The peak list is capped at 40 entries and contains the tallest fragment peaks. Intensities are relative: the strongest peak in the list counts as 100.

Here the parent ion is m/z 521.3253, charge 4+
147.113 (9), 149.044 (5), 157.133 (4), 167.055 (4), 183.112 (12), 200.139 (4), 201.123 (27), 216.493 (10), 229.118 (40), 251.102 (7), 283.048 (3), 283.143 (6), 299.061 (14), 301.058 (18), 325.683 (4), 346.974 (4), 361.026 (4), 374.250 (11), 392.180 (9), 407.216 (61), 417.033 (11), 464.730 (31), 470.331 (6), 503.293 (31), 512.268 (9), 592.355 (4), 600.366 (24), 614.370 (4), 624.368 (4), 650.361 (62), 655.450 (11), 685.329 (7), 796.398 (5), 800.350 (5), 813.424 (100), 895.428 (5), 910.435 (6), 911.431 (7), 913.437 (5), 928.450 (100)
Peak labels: 147.113 = y1; 470.331 = y4; 655.450 = y6; 600.366 = y11^2; 614.370 = y17^3
Sequences that fit:
  LKETLAKVPPNHVGKPLLK: 90%
Mods: none
Calculated mass: 2081.2725 Da
Share of listed intensity explained: 8%
Bonds covered: 5 of 18
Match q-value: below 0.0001
Taxon: Mus musculus
Precursor neutral mass: 2081.272 Da
Apparently also in the isolation window: IDYFERAK [z=2] - 229.118 = b2; 374.250 = y3; 392.180 = b3; 503.293 = y4; 650.361 = y5; 813.424 = y6; 895.428 = b7; 928.450 = y7

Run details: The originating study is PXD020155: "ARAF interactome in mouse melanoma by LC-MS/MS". The sample material stems from Mus musculus. Sample conditions: strain: NRAS-mutated mouse melanoma cells; material: cultured melanoma cells; medium: HAM F-12 with 10% fetal bovine serum; extract: anti-ARAF immunoprecipitation, on-bead tryptic digest. Digestion was done with trypsin. Fragmentation was carried out by HCD, with Q Exactive HF-X as the instrument.